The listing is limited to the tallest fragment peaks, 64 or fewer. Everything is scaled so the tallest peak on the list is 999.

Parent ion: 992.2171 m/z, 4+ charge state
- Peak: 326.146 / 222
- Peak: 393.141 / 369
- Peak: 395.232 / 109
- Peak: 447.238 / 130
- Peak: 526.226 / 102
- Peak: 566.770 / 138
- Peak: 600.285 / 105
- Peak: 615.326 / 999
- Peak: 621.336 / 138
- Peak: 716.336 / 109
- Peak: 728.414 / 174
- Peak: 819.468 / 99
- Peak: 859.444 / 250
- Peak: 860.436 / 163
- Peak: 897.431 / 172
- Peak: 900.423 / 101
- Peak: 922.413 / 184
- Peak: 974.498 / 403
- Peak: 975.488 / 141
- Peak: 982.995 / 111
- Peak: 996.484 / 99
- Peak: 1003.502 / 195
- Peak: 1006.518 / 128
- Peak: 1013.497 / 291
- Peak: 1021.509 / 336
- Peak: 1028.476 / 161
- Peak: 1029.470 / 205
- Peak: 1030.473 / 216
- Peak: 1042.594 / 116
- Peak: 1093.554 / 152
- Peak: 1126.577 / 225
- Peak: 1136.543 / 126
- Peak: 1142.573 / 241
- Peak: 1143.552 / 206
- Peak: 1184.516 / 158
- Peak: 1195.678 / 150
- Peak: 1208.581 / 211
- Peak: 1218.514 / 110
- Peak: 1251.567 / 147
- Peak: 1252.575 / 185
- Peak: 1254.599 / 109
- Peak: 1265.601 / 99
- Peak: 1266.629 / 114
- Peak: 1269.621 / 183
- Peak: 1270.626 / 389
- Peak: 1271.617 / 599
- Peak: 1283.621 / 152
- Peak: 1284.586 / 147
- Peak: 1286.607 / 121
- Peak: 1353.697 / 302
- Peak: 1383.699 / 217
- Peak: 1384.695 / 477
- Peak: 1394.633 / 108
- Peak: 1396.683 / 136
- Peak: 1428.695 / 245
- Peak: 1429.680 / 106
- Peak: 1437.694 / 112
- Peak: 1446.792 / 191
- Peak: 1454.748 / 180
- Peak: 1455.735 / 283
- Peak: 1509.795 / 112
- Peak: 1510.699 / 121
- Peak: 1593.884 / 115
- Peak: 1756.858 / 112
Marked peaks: {"y3": 447.24, "y5": 615.33, "y6": 728.41, "y7": 859.44, "y8": 1006.52, "y9": 1093.55, "y10": 1208.58, "y22++": 1286.61, "y34+++": 1252.58, "b14": 1394.63, "b19++": 983.00, "b24++": 1265.60, "b19-NH3++": 974.50, "PNN internal": 326.15, "PGAGEN internal": 526.23}
What it could be:
1. PIPNNPGAGENAFDPVFVKDDDGYDLDSFMIPAHYK - 90%
Modified residues: none
Elemental formula: C180H257N43O57S
Calculated monoisotopic mass: 3964.8254 Da
Residues the ladder does not order: P1-I2, P3-D14, P15-K19, D20-Y24, D25-L26, P32-A33, H34-K36

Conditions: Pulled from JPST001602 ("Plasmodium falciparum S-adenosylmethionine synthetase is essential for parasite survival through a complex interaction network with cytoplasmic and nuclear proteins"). Conditions of this sample: organism: Plasmodium falciparum; strain: NF54; extract: streptavidin pull-down of biotinylated proteins; method: nanoLC-MS/MS Orbitrap Exploris 480 DDA positive mode. The digest was prepared with trypsin. Peptide fragmentation: HCD.